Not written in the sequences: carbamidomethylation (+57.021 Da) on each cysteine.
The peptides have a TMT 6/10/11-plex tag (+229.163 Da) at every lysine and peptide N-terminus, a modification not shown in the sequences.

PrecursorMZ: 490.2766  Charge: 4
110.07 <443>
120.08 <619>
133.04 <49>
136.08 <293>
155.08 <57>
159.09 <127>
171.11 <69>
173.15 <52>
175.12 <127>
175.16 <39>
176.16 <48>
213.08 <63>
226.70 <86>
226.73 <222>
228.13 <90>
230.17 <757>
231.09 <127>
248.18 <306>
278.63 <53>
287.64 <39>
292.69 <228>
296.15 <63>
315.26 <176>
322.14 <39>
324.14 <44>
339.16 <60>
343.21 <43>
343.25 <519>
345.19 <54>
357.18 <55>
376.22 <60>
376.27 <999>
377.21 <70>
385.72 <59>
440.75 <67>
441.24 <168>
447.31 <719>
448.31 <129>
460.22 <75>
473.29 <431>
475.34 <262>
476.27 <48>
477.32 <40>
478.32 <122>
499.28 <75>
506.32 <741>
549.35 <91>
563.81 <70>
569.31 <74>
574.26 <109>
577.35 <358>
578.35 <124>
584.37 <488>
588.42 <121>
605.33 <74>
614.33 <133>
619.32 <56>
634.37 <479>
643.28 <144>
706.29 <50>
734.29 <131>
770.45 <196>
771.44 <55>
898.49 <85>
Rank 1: LYAGPTEVQWHAK
How sure: 99%
Other candidates: none found
PTMs: only the fixed ones | Mass error: -2.8 ppm | Precursor neutral mass: 1957.077 Da
Interpreted peaks: y1+ at 376.27; tag ion at 230.17; b2+ at 506.32; y2+ at 447.31; b1+ at 343.25; y3+ at 584.37; b4+ at 634.37; immonium H at 110.07; b3+ at 577.35; immonium Y at 136.08; y3++ at 292.69; y4+ at 770.45; a1+ at 315.26; y5-NH3++ at 441.24; y8++ at 614.33; y2+ 13C at 448.31; immonium W at 159.09; internal TE at 231.09; b3+ 13C at 578.35; a2+ at 478.32; a3+ at 549.35; internal VQ at 228.13; y5+ at 898.49; y6++ at 499.28; y8-H2O++ at 605.33; y4-NH3++ at 377.21; y7++ at 563.81; internal TE-H2O at 213.08; internal WH-CO at 296.15; internal EVQ-H2O at 339.16; y4++ at 385.72; internal GP at 155.08; internal EVQ at 357.18; y4+ 13C at 771.44; internal WH at 324.14

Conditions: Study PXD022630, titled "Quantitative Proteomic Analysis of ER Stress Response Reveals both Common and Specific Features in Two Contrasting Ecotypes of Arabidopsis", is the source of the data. Taxon: Arabidopsis thaliana. Sample conditions: material: whole seedlings. The proteins were cleaved with trypsin. Setup: Q Exactive, HCD.